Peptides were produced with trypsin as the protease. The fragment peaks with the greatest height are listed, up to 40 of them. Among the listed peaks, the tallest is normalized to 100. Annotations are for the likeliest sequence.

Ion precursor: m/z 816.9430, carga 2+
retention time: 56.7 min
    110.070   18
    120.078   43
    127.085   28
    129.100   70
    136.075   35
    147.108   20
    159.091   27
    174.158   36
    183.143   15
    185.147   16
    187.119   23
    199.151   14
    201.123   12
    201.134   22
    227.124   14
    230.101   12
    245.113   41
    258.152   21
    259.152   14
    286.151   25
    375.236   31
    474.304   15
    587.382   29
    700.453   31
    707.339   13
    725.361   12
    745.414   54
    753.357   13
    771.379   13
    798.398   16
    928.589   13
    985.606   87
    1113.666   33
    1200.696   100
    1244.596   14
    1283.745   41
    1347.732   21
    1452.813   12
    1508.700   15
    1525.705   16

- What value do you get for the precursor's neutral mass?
  (m/z − 1.00728) × 2 = 1631.871 Da.

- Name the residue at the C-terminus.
  Arginine, R.

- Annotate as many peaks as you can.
  375.236 y3 +SLR, 474.304 y4 +V, 928.589 y8, 985.606 y9 +G, 1113.666 y10 +Q, 1200.696 y11 +S, 1347.732 y12 +M(ox), 159.091 imm. W

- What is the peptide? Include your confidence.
  VWM(ox)SQGDIILVSLR, high, 99%

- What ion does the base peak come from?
  m/z 1200.696 is due to y11, that is, the last 11 residues (SQGDIILVSLR), charge 1+.

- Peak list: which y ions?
  y3, y4, y8, y9, y10, y11 and y12.